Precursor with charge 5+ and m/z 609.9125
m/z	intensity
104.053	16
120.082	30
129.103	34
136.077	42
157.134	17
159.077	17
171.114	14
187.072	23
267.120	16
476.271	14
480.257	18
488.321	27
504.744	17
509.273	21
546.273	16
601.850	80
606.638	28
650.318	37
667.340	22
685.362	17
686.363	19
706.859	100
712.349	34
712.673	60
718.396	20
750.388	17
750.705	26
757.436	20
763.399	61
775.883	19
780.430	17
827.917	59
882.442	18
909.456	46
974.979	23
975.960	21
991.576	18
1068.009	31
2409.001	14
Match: AGTSPTVAILGEMYELGEESKSGHNRVGR (prob. 0.90)
Modifications: none; Explained intensity: 54%; Bond coverage: 7 of 28; Observed mass: 3044.526 Da
Peak identities: 104.053 is immonium M, 136.077 is immonium Y, 159.077 is internal-GT, 171.114 is internal-VA, 187.072 is internal-GE, 509.273 is y14+++, 606.638 is y16+++, 650.318 is y17+++, 667.340 is b8-H2O, 685.362 is b8, 706.859 is y13++, 712.349 is y19+++, 763.399 is y14++, 780.430 is b9-H2O, 827.917 is y15++, 909.456 is y16++, 974.979 is y17++, 1068.009 is y19++

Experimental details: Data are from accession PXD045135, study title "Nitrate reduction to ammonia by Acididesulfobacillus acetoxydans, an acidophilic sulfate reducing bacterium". The sample derives from Acididesulfobacillus acetoxydans. Conditions of this sample: strain: DSM 29876; material: cells; medium: anoxic basal medium with glycerol and yeast extract; time: mid-exponential phase; treatment: nitrate as electron acceptor (20 mM nitrate). Proteins were proteolysed with trypsin. The peptide ions were fragmented by HCD; the mass spectrometer was Orbitrap Exploris 480.